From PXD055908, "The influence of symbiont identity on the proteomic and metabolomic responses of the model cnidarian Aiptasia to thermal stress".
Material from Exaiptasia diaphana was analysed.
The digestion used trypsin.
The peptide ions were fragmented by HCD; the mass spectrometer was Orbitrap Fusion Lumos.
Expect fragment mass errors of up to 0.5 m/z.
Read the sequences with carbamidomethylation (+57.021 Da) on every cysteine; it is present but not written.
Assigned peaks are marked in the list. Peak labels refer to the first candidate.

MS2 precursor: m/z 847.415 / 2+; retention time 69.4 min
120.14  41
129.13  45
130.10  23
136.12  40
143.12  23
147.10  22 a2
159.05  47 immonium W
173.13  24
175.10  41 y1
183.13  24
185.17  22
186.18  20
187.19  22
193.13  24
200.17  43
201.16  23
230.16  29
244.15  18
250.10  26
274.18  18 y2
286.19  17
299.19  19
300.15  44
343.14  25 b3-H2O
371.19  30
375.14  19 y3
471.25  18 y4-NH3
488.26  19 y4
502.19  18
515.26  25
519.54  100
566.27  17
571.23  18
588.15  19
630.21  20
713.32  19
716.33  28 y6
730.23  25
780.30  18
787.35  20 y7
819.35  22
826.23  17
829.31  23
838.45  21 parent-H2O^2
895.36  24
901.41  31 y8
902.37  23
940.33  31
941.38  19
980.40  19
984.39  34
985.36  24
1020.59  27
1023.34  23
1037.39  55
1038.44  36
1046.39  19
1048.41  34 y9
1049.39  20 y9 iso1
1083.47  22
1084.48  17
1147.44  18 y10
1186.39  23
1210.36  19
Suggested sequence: SSWDAVM(ox)NAEVLTVR 0.99
Formula: C72H116N20O25S
Intensity explained: 23%
Bond coverage: 9 of 14
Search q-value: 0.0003
Observed mass: 1692.815 Da
Order not shown by the fragments: S1-A5, E10-V11